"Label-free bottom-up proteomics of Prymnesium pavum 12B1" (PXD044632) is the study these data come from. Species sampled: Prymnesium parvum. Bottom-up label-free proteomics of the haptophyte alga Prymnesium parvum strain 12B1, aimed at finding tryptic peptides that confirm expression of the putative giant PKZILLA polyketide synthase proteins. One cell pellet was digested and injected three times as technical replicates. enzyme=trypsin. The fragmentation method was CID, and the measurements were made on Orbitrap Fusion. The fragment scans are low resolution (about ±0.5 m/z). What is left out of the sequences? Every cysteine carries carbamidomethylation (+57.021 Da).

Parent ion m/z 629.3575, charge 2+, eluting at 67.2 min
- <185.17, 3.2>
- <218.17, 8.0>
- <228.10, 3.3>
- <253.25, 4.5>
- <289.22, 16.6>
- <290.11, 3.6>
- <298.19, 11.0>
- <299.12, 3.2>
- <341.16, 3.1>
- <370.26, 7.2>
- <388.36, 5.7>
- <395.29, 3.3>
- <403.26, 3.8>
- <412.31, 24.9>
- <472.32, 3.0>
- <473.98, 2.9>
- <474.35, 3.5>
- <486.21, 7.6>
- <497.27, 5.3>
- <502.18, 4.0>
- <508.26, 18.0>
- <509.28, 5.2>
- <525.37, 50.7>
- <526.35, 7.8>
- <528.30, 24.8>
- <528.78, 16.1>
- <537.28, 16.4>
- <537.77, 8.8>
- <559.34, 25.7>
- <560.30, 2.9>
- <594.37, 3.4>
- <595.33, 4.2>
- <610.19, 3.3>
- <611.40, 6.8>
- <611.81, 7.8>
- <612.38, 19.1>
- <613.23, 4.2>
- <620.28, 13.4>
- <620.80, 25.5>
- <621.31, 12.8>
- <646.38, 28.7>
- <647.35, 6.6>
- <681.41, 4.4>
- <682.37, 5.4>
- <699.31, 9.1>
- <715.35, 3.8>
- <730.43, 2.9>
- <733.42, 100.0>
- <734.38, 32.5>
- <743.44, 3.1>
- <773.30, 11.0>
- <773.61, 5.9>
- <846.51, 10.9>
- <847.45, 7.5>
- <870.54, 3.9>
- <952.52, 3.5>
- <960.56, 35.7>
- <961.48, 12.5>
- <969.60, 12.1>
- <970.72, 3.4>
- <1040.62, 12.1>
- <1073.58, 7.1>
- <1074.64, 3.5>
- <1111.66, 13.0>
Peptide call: ALINLSSGNVAAK (0.99)
Modifications: none | Elemental formula: C54H96N16O18 | Bond coverage: 11 of 12 | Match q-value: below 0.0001 | Observed mass: 1256.700 Da | Order taken from the database: A1-L2
Marked peaks: 185.17 = b2, 218.17 = y2, 289.22 = y3, 298.19 = b3, 370.26 = y4-H2O, 388.36 = y4, 395.29 = b4-NH3, 412.31 = b4, 502.18 = y5, 508.26 = b5-NH3, 509.28 = b5-NH3 13C, 525.37 = b5, 526.35 = b5 13C, 528.30 = y11-H2O(2+), 537.28 = y11(2+), 559.34 = y6, 560.30 = y6 13C, 594.37 = b6-H2O, 595.33 = b6-NH3, 612.38 = b6, 613.23 = b6 13C, 620.28 = precursor-H2O(2+), 646.38 = y7, 647.35 = y7 13C, 681.41 = b7-H2O, 682.37 = b7-NH3, 699.31 = b7, 715.35 = y8-H2O, 733.42 = y8, 734.38 = y8 13C, 846.51 = y9, 847.45 = y9 13C, 870.54 = b9, 952.52 = b10-NH3, 960.56 = y10, 961.48 = y10 13C, 969.60 = b10, 970.72 = b10 13C, 1040.62 = b11, 1073.58 = y11, 1074.64 = y11 13C, 1111.66 = b12